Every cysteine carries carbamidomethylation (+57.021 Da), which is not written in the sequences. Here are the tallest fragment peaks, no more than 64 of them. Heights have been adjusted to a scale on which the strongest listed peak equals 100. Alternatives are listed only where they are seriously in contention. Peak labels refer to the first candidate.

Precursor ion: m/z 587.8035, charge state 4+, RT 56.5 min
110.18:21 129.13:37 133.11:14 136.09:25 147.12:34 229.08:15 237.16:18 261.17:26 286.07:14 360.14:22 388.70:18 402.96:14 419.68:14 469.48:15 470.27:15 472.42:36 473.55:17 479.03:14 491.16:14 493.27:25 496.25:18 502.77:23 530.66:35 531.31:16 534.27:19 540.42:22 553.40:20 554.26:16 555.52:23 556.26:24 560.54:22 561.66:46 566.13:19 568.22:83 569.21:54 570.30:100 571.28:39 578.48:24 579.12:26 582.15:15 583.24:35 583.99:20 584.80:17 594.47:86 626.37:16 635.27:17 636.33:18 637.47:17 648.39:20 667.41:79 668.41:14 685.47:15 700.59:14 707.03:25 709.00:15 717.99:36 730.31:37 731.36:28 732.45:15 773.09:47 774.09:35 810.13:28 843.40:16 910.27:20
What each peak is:
mz,ion
570.30,y6
594.47,y17+++
568.22,b6
667.41,b7
773.09,y15++
561.66,y16+++
571.28,y6 iso1
129.13,y1-H2O
730.31,y7
717.99,b14++
583.24,parent-H2O++++
147.12,y1
810.13,b16++
261.17,y3
578.48,b12-H2O++
360.14,y4
110.18,Imm-H
237.16,y5++
843.40,y8
709.00,b14-H2O++
402.96,b8++
668.41,b7 iso1
Likeliest peptide: ARAPGDVHSGKPTCALCPLVGGK
Probability correct: 99%
Matched intensity: 50% | Cleavages seen: 11 of 22 | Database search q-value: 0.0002 | Source protein: E3 ubiquitin-protein ligase TRIM56 (Trim56, Q80VI1) | Protein positions: 88-110 | Taxon: Mus musculus | Neutral mass: 2347.185 Da

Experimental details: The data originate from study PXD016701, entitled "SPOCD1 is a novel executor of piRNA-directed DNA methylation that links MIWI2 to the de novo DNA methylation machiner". Source species: Mus musculus. Experimental condition: material: foetal testis; time: embryonic day 16.5; genotype: wild type; treatment: benzonase; extract: anti-HA immunoprecipitation. Digestion protease: trypsin. Mass spectrometer: Orbitrap Fusion Lumos. Fragmentation method: HCD. Expect fragment mass errors of up to 0.5 m/z.